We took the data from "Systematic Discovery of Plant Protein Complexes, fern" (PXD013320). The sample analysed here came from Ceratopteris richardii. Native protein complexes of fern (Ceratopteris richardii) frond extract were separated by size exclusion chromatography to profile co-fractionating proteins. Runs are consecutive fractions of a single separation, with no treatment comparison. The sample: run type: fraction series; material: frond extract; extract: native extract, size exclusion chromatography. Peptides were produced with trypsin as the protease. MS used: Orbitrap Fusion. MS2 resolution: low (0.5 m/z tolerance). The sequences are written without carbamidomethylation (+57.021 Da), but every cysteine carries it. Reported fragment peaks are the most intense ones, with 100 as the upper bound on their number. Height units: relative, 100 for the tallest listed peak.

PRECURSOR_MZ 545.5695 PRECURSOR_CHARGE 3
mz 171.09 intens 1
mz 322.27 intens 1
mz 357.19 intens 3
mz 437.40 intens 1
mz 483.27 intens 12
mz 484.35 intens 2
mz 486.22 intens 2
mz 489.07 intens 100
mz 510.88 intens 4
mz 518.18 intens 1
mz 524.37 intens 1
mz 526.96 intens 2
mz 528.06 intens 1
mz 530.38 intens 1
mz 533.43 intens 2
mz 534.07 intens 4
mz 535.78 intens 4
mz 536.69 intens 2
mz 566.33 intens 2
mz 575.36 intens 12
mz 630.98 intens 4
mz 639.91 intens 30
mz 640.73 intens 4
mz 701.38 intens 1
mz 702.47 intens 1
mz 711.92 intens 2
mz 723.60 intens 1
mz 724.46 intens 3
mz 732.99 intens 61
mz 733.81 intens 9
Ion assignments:
357.19: b3
483.27: y11-H2O(3+) or y11-NH3(3+)
489.07: y11(3+)
510.88: y8(2+)
566.33: y9-H2O(2+)
575.36: y9(2+)
630.98: y10-H2O(2+)
639.91: y10(2+)
732.99: y11(2+)
Call: GLWEEM(ox)DDTHMVR (0.90); or GLWEEMDDTHM(ox)VR (0.05)
The fragments leave the site open.
Calculated monoisotopic mass: 1633.6865 Da
Precursor mass error: +0.1 ppm
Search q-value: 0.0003